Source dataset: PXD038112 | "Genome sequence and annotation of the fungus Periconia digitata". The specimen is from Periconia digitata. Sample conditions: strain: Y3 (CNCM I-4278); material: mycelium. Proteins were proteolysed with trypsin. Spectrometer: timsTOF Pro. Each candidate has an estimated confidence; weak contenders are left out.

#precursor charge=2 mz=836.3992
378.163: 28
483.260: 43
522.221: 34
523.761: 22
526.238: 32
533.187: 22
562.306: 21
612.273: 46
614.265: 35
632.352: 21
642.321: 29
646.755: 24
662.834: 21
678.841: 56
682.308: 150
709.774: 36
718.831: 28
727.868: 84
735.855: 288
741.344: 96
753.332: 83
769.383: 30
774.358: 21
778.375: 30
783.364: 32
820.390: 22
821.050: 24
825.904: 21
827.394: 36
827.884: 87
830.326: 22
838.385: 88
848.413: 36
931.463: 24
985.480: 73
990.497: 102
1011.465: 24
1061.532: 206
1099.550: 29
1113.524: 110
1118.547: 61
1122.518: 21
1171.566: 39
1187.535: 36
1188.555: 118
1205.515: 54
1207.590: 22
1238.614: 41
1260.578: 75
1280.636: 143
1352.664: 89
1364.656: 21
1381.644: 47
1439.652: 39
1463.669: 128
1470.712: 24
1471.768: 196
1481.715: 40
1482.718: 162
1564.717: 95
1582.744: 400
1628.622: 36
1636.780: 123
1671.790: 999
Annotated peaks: [(378.163, "int FET"), (483.260, "b5"), (682.308, "y7"), (735.855, "y15²⁺"), (741.344, "b15²⁺"), (753.332, "y8"), (783.364, "b16-NH3²⁺"), (827.394, "precursor-H2O²⁺"), (827.884, "precursor-NH3²⁺"), (848.413, "y9-H2O"), (985.480, "y10-H2O"), (990.497, "b10"), (1061.532, "b11"), (1118.547, "b12"), (1188.555, "b13-NH3"), (1260.578, "y13"), (1352.664, "b14"), (1463.669, "b15-H2O"), (1470.712, "y15"), (1481.715, "b15"), (1564.717, "b16-H2O"), (1582.744, "b16"), (1671.790, "precursor")]
Hits: {"NSPLAADHIAAGSFETA": 0.99}
Mods: none
Precursor mass error: -3.7 ppm
Intensity explained: 63%
Backbone bonds with an ion: 10 of 16
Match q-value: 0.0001
Termini: one end was not made by the enzyme
Order taken from the database: N1-S2, P3-L4, A6-I9, S13-F14